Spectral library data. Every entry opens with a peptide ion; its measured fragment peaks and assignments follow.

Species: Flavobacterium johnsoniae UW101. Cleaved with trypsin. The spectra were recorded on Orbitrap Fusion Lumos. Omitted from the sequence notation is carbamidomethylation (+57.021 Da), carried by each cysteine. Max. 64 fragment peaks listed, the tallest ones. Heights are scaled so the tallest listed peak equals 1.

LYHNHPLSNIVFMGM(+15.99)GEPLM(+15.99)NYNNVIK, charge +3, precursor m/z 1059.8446
(538.765,1.00) "b9 2+"|(1157.623,0.87) "y10-CH4SO"|(1076.521,0.85) "b9"|(665.312,0.85) "b5"|
(595.307,0.63) "b10 2+"|(581.309,0.62)|(1221.623,0.55) "y10"|(1189.604,0.51) "b10"|
(1288.671,0.50) "b11"|(637.318,0.50) "a5"|(644.842,0.39) "b11 2+"|(183.148,0.31) "PL-CO internal"|
(1161.608,0.28) "a10"|(529.759,0.27) "b9-H2O 2+"|(875.450,0.26) "b7"|(1435.739,0.25) "b12"|
(211.143,0.23) "PL internal"|(1206.615,0.23)|(262.085,0.23) "M(+15.99)N internal"|(1159.617,0.23)|
(205.063,0.23) "GM(+15.99) internal"|(414.211,0.23) "b3"|(587.347,0.20) "y5"|(1566.781,0.19) "b13"|
(864.455,0.19) "y7"|(424.232,0.19)|(718.875,0.18)|(252.108,0.17) "HN internal"|
(473.306,0.17) "y4"|(412.218,0.17) "PLSN internal"|(863.369,0.17)|(260.196,0.16) "y2"|
(358.179,0.16) "PLM(+15.99) internal"|(947.492,0.16) "y8-CH4SO"|(611.816,0.16)|(847.440,0.15)|
(1011.484,0.15) "y8"|(1344.695,0.15)|(1271.646,0.15) "b11-NH3"|(1012.501,0.15)|
(1140.597,0.14)|(898.438,0.14)|(524.768,0.14)|(178.208,0.14)|
(1260.673,0.14) "a11"|(528.253,0.14) "b4"|(443.234,0.14)|(336.136,0.13) "FMG internal"|
(474.201,0.13)|(229.092,0.13) "NN internal"|(328.160,0.12) "NNV internal"|(570.323,0.12) "y5-NH3"|
(1883.117,0.12)|(530.755,0.12)|(1483.733,0.12)|(334.105,0.12) "M(+15.99)GE internal"|
(605.261,0.11)|(573.300,0.11)|(392.154,0.11) "NYN internal"|(750.410,0.10) "y6"|
(336.103,0.10) "MGM(+15.99) internal"|(607.283,0.10)|(677.714,0.10)|(408.222,0.10)
Probability correct: 0.95

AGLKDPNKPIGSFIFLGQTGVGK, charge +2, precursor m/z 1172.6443
(485.270,1.00) "b5"|(204.133,0.45) "y2"|(646.350,0.44) "y7"|(340.197,0.44) "PNK internal"|
(1520.841,0.41) "y15"|(461.270,0.39) "y5"|(360.222,0.35) "y4"|(906.497,0.31) "y9"|
(212.102,0.25) "PN internal"|(1310.708,0.23) "y13"|(824.460,0.21) "b8"|(759.432,0.21) "y8"|
(615.346,0.21) "PIGSFI internal"|(467.260,0.20) "b5-H2O"|(303.199,0.17) "y3"|(779.434,0.16)|
(323.170,0.16)|(186.123,0.16) "y2-H2O"|(1731.935,0.14)|(291.837,0.14)|
(927.302,0.14)|(905.517,0.14)|(195.541,0.14)|(324.943,0.13)|
(480.519,0.13)|(370.243,0.13) "b4"|(762.415,0.13)|(261.159,0.13) "FI internal"|
(178.964,0.13)|(221.843,0.12)|(202.631,0.12)|(261.116,0.11)|
(175.454,0.10)|(174.666,0.10)
Probability correct: 0.99

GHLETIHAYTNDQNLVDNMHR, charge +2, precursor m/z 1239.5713
(557.258,1.00) "y4"|(195.087,0.81) "b2"|(308.171,0.63) "b3"|(520.249,0.58) "b5-H2O"|
(633.335,0.51) "b6-H2O"|(1126.534,0.49) "y9"|(1828.804,0.45) "y15 isotope"|(538.259,0.43) "b5"|
(859.436,0.42) "b8"|(1620.714,0.41) "y13 isotope"|(651.341,0.39) "b6"|(1691.743,0.37) "y14 isotope"|
(788.399,0.37) "b7"|(1456.649,0.35) "y12"|(175.118,0.35) "y1"|(437.213,0.35) "b4"|
(1827.802,0.28) "y15"|(1619.701,0.26) "y13"|(760.405,0.25) "a7"|(1690.741,0.23) "y14"|
(672.285,0.21) "y5"|(914.903,0.20)|(178.209,0.18)|(1356.614,0.18)|
(1674.726,0.16)|(1193.589,0.16)|(1108.528,0.15) "y9-H2O"|(315.953,0.14)|
(831.345,0.14)|(1134.520,0.14)|(178.060,0.14)|(1110.511,0.13)|
(605.335,0.13)|(199.865,0.13)|(209.102,0.13) "HA internal"|(669.389,0.13)|
(167.092,0.12) "a2"|(180.743,0.11)|(218.137,0.11)|(252.366,0.11)|
(174.742,0.11)|(235.080,0.10)
Probability correct: 0.99